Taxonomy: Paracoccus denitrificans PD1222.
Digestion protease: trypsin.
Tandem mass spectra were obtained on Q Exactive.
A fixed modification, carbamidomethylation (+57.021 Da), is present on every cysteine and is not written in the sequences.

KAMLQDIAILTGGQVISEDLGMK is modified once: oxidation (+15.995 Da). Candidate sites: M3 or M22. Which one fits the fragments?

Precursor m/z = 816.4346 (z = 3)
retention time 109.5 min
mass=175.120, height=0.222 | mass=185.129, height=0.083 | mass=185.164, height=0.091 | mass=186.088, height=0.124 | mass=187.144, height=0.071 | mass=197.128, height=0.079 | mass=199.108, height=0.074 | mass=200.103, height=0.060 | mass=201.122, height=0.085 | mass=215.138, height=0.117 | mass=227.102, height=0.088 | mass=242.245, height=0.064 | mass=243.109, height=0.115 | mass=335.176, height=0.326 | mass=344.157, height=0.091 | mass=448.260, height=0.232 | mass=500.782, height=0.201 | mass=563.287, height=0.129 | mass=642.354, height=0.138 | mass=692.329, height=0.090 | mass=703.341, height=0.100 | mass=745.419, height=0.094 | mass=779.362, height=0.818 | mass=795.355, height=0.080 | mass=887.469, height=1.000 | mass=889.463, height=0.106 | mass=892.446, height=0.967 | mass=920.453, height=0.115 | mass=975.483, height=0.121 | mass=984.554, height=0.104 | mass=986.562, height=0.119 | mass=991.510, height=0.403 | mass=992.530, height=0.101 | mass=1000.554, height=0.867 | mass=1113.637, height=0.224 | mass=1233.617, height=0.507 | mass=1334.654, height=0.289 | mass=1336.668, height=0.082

It is on M3, making the peptide KAM[Oxidation]LQDIAILTGGQVISEDLGMK. b8 at 887.469, y8 at 892.446 and b9 at 1000.554 will fit M3 but will not fit M22.

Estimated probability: 99%
What each peak is:
y3: 335.176
y4: 448.260
y5: 563.287
y6: 692.329
y7: 779.362
y8: 892.446
y9: 991.510
y12: 1233.617
y13: 1334.654
b6: 703.341
b8: 887.469
b9: 1000.554
b9(2+): 500.782
b10: 1113.637
int IA: 185.129
int GQ: 186.088
int LT-28: 187.144
int LT-18: 197.128
int IS: 201.122
int LT: 215.138
int GGQ: 243.109
int TGGQ: 344.157